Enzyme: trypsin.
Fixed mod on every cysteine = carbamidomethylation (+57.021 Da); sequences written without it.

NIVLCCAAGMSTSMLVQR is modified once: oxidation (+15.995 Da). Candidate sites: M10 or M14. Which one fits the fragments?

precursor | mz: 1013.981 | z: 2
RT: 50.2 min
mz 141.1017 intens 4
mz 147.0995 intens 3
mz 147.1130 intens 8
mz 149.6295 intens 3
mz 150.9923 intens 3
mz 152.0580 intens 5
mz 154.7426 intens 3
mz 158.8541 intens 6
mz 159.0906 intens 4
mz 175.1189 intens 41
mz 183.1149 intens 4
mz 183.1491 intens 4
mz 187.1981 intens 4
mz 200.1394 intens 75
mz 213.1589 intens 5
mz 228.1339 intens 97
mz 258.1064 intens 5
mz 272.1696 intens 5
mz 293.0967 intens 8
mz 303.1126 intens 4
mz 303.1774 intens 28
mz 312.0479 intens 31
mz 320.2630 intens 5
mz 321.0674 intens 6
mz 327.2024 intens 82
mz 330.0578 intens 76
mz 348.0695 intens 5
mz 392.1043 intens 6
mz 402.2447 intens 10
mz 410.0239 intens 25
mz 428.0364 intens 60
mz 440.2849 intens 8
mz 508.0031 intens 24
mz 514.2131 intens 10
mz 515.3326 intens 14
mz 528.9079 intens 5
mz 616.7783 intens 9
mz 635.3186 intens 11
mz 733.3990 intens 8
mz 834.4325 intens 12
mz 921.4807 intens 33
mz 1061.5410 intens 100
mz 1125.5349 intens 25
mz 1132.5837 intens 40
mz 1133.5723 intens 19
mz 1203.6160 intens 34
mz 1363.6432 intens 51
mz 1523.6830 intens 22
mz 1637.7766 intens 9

M10 fits y6 at 733.3990 and y8 at 921.4807; the alternative, M14, fails to. The peptide is NIVLCCAAGM[Oxidation]STSMLVQR; the site is M10.

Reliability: almost certain, 99%
Explained peaks:
mz,ion
175.1189,y1
200.1394,a2
228.1339,b2
303.1126,internal-CAA
303.1774,y2
327.2024,b3
392.1043,internal-CCA
402.2447,y3
440.2849,b4
515.3326,y4
733.3990,y6
921.4807,y8
1061.5410,y10-CH4SO
1125.5349,y10
1132.5837,y11-CH4SO
1203.6160,y12-CH4SO
1363.6432,y13-CH4SO
1523.6830,y14-CH4SO